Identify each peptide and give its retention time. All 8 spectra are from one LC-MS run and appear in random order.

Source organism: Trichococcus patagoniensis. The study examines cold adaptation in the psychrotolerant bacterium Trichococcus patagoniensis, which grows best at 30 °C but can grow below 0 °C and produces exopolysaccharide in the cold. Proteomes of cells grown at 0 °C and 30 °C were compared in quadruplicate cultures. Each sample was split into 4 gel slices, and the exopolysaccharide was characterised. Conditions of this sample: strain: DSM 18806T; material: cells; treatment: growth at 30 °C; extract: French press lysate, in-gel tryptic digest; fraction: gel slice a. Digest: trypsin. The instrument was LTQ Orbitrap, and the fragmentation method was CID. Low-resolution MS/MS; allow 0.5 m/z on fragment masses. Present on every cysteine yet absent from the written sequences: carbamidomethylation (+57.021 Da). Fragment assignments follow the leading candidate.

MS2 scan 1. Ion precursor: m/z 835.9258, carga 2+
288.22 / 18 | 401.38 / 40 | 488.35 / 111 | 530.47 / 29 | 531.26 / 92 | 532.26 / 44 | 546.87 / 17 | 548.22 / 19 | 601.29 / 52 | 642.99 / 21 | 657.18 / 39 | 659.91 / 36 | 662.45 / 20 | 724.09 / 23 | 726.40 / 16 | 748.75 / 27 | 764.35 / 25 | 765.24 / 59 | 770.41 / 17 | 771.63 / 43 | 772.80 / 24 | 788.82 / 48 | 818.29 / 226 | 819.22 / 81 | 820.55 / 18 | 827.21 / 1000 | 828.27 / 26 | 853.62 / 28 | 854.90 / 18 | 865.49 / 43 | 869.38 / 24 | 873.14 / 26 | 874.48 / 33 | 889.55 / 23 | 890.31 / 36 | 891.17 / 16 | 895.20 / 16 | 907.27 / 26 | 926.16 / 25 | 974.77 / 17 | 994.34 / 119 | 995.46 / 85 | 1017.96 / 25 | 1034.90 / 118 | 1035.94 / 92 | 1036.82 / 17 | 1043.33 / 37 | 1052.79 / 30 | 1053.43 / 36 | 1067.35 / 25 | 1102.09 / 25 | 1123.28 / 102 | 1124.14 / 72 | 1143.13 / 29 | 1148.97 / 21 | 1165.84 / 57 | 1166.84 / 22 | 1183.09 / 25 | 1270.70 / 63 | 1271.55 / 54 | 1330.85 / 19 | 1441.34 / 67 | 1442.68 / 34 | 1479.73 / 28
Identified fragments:
- y2, 288.22
- y3, 401.38
- y4, 488.35
- b5-NH3, 531.26
- b5-NH3 isotope, 532.26
- b5, 548.22
- y5, 601.29
- y6, 764.35
- prec-H2O++, 827.21
- y7, 865.49
- b8-H2O, 889.55
- b8-NH3, 890.31
- b8-NH3 isotope, 891.17
- b8, 907.27
- y8, 994.34
- y8 isotope, 995.46
- b9-NH3, 1053.43
- y9, 1123.28
- y9 isotope, 1124.14
- b13-NH3, 1479.73
Best match: QTGNFEETYISLLR
Match confidence: almost certain, 99%
Retention time: 45.0 min

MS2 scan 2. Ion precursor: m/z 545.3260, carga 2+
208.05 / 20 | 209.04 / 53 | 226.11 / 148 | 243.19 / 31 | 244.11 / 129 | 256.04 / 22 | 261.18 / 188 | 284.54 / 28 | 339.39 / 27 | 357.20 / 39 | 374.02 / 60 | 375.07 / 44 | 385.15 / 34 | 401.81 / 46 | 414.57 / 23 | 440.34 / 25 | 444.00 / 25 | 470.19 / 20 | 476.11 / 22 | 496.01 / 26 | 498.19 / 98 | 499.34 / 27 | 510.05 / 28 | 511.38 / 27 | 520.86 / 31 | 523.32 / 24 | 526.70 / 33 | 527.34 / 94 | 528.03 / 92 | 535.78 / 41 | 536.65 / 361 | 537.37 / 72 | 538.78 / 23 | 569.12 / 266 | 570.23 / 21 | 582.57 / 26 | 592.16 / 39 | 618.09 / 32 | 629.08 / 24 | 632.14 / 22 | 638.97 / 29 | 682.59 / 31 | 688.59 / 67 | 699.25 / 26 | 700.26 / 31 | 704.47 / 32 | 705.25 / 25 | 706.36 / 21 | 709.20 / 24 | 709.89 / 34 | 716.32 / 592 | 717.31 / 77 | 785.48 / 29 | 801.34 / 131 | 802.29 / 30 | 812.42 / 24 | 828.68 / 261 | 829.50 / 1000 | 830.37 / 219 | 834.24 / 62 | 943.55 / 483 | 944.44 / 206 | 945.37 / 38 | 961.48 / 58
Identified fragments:
- y2-NH3, 244.11
- b2, 256.04
- y2 or y4++, 261.18
- y3, 374.02
- b3, 385.15
- b4, 498.19
- b4 isotope, 499.34
- prec-H2O++, 536.65
- b5, 569.12
- b5 isotope, 570.23
- y5, 592.16
- b6-NH3, 699.25
- b6, 716.32
- b6 isotope, 717.31
- a7, 801.34
- b7-NH3, 812.42
- b7, 829.50
- b7 isotope, 830.37
- b8, 943.55
- b8 isotope, 944.44
Best match: VRELAFLNK
Match confidence: almost certain, 99%
Retention time: 27.5 min

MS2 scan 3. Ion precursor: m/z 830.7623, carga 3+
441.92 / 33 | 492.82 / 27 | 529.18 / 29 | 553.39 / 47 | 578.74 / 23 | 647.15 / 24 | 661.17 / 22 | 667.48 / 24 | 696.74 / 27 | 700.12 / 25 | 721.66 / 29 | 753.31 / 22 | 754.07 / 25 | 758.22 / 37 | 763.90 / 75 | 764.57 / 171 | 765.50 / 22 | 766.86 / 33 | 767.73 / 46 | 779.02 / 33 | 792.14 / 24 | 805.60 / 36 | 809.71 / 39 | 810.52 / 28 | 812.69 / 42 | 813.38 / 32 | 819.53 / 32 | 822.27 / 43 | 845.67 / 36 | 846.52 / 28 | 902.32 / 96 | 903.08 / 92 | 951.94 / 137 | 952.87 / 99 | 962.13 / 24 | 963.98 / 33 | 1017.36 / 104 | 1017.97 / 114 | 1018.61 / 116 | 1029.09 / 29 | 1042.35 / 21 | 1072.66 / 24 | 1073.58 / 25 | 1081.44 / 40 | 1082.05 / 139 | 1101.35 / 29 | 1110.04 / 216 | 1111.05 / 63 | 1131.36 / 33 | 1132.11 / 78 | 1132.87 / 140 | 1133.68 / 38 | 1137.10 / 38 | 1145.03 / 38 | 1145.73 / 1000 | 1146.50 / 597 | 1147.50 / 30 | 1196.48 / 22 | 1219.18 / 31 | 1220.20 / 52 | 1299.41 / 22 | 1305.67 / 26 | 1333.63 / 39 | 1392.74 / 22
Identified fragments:
- y17++, 845.67
- y18++, 902.32
- y19++, 951.94
- y20++, 1017.97
- y21++, 1082.05
- y22++, 1110.04
- y23++, 1145.73
Best match: TVAGQMVNALGAGEDKTTWAASLAK
Match confidence: almost certain, 99%
Retention time: 39.8 min

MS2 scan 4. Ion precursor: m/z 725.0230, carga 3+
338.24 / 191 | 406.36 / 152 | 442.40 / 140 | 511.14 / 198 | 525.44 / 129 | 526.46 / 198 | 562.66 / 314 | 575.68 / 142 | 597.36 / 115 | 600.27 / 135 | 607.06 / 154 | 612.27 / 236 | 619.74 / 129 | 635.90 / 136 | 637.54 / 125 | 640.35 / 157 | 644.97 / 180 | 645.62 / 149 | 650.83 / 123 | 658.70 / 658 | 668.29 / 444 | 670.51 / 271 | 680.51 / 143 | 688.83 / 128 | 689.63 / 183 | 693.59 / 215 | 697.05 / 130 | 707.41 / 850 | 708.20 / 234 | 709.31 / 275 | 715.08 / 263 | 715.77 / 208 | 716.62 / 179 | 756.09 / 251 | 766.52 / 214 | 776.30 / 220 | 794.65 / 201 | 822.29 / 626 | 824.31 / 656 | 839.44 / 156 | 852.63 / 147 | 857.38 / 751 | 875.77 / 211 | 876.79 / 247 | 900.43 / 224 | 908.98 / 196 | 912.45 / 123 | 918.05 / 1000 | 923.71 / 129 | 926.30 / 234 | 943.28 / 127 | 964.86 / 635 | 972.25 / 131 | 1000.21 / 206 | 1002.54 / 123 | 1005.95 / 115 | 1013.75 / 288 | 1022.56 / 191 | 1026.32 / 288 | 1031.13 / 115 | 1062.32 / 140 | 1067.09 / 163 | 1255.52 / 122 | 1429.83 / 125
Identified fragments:
- y2, 338.24
- y10-H2O++, 562.66
- b11-H2O++, 600.27
- b12++, 658.70
- b13++, 709.31
- y6, 756.09
- b15++, 824.31
- b16++, 852.63
- y7, 857.38
- y16++, 876.79
- b8-H2O, 900.43
- b17++ or b8, 918.05
- b18++, 1000.21
- y11, 1255.52
Best match: KYELDAVVIGEVTDDGMYR
Match confidence: almost certain, 99%
Retention time: 42.2 min

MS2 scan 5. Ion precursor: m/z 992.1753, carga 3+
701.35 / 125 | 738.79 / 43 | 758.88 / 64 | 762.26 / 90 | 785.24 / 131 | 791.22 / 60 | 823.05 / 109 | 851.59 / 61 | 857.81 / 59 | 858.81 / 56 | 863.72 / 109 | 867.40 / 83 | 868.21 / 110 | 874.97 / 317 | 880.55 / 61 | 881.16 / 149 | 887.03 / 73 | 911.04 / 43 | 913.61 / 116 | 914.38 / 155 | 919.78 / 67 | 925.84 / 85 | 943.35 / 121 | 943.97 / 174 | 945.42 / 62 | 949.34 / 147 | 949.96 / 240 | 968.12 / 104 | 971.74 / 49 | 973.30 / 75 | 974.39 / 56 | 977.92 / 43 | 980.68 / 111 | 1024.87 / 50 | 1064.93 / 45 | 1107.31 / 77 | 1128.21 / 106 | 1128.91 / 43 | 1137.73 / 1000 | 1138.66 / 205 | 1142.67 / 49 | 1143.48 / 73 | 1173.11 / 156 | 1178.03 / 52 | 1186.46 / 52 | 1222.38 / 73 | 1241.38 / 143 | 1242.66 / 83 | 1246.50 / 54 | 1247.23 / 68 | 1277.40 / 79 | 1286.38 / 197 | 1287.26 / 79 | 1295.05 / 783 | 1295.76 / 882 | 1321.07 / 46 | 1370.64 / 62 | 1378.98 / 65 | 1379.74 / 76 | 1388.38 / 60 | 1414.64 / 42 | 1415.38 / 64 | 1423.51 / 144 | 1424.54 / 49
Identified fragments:
- b7, 701.35
- y8, 762.26
- y16++ or b24-H2O+++, 785.24
- y26+++, 863.72
- b17++, 867.40
- y28+++, 925.84
- y19++, 968.12
- y23++, 1137.73
- b23++, 1142.67
- y24++, 1173.11
- y13, 1241.38
- b25++, 1242.66
- b26++ or y26-H2O++, 1286.38
- y26++, 1295.05
- y29++, 1423.51
Best match: KAGEPFAPGANPMHGRDTHGALASLSSVAK
Match confidence: almost certain, 99%
Retention time: 26.8 min

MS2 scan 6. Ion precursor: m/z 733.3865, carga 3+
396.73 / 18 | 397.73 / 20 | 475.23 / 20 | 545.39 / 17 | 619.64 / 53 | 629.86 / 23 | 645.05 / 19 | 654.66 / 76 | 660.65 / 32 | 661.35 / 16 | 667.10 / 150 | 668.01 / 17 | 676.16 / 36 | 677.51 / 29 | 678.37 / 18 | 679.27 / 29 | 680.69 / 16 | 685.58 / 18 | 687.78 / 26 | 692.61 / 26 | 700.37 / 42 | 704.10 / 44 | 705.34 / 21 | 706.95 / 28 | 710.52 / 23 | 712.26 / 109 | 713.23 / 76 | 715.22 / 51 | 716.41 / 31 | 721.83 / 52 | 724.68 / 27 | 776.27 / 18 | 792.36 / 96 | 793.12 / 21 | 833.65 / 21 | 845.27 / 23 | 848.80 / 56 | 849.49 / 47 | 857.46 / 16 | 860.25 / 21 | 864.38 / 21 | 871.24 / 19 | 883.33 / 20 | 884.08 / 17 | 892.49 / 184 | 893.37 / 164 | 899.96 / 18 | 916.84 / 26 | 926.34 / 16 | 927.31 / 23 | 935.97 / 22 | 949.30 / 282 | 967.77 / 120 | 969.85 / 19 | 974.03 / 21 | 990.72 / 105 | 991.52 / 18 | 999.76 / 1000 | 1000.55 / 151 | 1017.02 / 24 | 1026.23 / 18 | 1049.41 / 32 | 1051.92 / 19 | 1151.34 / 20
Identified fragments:
- y17+++, 667.10
- y6, 679.27
- b7-H2O, 710.52
- y13++, 792.36
- y15++, 892.49
- y16++, 949.30
- y17-H2O++, 990.72
- y17++, 999.76
Best match: TVTLSLLYRVEEDAKGM[Oxidation]EK
Match confidence: almost certain, 99%
Retention time: 40.1 min

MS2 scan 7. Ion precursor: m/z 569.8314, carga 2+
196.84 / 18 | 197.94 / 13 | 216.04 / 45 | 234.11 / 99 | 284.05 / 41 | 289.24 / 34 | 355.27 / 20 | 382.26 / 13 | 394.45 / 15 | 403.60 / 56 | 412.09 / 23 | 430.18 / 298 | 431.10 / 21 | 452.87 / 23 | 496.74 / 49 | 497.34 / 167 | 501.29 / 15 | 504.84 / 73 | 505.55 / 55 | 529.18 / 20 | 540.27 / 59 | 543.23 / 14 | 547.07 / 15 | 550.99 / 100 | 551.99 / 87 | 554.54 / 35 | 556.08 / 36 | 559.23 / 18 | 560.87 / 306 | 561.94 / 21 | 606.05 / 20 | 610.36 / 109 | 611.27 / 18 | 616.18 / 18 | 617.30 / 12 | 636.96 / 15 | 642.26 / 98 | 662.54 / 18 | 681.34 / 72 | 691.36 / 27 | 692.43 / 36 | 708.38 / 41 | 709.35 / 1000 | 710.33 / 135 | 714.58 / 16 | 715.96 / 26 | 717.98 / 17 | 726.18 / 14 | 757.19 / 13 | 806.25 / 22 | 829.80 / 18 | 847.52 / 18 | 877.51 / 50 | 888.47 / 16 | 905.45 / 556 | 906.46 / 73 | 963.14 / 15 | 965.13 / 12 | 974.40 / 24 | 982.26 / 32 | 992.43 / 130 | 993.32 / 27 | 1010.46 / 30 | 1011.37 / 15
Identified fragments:
- y2-H2O, 216.04
- y2, 234.11
- y4, 430.18
- y4 isotope, 431.10
- b4, 497.34
- y5, 529.18
- prec-H2O++, 560.87
- b5, 610.36
- b5 isotope, 611.27
- y6, 642.26
- a6, 681.34
- b6-H2O, 691.36
- b6-NH3, 692.43
- b6, 709.35
- b6 isotope, 710.33
- b7, 806.25
- a8, 877.51
- b8, 905.45
- b8 isotope, 906.46
- b9-H2O, 974.40
- b9, 992.43
- b9 isotope, 993.32
Best match: RPQDLVPVSK
Match confidence: almost certain, 99%
Retention time: 17.8 min

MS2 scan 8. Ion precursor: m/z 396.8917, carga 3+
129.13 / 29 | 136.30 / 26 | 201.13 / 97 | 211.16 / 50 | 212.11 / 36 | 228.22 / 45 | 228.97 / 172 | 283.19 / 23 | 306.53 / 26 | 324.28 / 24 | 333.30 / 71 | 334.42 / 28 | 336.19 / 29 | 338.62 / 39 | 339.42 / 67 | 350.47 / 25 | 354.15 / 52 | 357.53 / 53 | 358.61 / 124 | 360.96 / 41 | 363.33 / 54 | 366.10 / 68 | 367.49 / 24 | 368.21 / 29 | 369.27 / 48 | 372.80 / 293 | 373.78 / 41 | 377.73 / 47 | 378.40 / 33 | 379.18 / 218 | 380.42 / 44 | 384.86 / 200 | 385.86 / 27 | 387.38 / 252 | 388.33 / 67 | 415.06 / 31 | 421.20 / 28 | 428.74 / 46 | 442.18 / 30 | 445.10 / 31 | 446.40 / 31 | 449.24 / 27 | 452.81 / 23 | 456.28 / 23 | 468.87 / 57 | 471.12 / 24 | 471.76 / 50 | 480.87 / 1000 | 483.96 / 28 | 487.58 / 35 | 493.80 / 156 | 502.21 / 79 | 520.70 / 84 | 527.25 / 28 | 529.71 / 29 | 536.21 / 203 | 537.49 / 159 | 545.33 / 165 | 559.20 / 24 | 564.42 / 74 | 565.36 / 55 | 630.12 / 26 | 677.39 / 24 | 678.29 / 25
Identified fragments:
- a2, 201.13
- b2, 228.97
- y3, 333.30
- b4, 445.10
- y4, 446.40
- y9++, 480.87
- b5, 502.21
- y10-H2O++, 536.21
- y10++, 545.33
Best match: VETDGKLLTGR
Match confidence: almost certain, 99%
Retention time: 17.6 min